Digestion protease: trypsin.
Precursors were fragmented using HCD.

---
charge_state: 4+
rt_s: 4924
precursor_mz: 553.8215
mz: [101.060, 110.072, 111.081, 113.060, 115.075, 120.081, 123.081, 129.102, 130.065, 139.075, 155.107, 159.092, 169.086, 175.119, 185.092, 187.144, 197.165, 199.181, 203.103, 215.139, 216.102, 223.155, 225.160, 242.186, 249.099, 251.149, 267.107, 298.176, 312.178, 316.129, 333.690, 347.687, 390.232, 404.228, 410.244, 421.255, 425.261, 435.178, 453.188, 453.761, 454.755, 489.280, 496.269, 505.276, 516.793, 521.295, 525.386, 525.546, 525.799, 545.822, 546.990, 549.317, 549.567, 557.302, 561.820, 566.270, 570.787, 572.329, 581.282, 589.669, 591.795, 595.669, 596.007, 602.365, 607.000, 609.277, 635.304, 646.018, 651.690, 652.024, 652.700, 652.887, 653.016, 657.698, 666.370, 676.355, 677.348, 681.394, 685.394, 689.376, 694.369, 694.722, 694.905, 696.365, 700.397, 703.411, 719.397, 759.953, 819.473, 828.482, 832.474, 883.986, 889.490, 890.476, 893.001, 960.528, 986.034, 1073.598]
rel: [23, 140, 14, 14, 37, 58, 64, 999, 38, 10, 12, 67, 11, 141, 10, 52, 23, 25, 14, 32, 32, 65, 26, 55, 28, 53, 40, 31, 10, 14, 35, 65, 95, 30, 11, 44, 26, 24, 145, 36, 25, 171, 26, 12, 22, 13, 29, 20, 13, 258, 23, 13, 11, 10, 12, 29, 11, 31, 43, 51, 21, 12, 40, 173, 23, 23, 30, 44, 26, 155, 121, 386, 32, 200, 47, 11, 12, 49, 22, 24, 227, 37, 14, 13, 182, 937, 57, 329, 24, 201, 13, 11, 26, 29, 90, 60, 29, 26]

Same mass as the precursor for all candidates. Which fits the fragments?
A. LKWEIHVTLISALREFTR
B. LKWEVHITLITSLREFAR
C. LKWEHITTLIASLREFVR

LKWEHITTLIASLREFVR, choice C.

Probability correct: 99%
Fragment annotation: 110.072: immonium H | 120.081: immonium F | 159.092: immonium W | 175.119: y1 | 185.092: TT-H2O internal | 187.144: IT-CO internal | 203.103: TT internal | 215.139: IT internal | 223.155: HI-CO internal | 225.160: b2-NH3 | 242.186: b2 | 249.099: EH-H2O internal | 251.149: HI internal | 267.107: EH internal | 316.129: WE internal | 347.687: b5 2+ | 404.228: b6 2+ | 410.244: y6 2+ | 421.255: y3 | 435.178: WEH-H2O internal | 453.188: WEH internal | 453.761: y7 2+ | 454.755: b7 2+ | 489.280: y8 2+ | 496.269: b8-H2O 2+ | 505.276: b8 2+ | 525.546: y17 4+ | 525.799: y17 4+ 13C | 545.822: y9 2+ | 549.317: precursor-H2O 4+ | 549.567: precursor-NH3 4+ | 557.302: b4 | 561.820: b9 2+ | 566.270: WEHI internal | 581.282: KWEH internal | 595.669: y15 3+ | 602.365: y10 2+ | 652.887: y11 2+ | 657.698: y16 3+ | 666.370: a5 | 676.355: b5-H2O | 677.348: b5-NH3 | 689.376: y5-NH3 | 694.369: b5 | 694.905: y12-NH3 2+ | 700.397: y17 3+ | 703.411: y12 2+ | 759.953: y13 2+ | 828.482: y14 2+ | 889.490: y7-NH3 | 893.001: y15 2+ | 960.528: y8-NH3 | 986.034: y16 2+ | 1073.598: y9-NH3